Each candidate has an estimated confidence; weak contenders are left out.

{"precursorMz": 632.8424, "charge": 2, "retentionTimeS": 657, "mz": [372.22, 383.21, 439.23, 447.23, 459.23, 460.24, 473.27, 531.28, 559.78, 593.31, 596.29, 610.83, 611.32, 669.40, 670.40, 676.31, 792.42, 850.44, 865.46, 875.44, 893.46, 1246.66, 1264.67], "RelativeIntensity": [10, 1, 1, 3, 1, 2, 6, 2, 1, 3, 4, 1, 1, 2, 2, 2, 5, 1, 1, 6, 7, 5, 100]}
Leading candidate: TSGGRHPVTPAGK, firm
Mods: none
Formula: C53H89N19O17
Intensity explained: 88%
Cleavages seen: 6 of 12
Source protein: Large ribosomal subunit protein uL2 (rplB, B8H4D7)
Location: 239-251
Protein's organism: Caulobacter vibrioides
Observed mass: 1263.670 Da
Assigned peaks:
- prec, 1264.67
- y4, 372.22
- b9, 893.46
- b9-18, 875.44
- y5, 473.27
- b8, 792.42
- b6, 596.29
- b9(2+), 447.23
- b11(2+), 531.28
- y7, 669.40
- b7-17, 676.31
- b12(2+), 559.78
- b5, 459.23

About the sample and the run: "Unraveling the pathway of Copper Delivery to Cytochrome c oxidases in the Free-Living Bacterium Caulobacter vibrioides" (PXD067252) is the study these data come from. Sample origin: Caulobacter vibrioides NA1000. The proteins were cleaved with trypsin. Acquisition instrument: timsTOF Pro.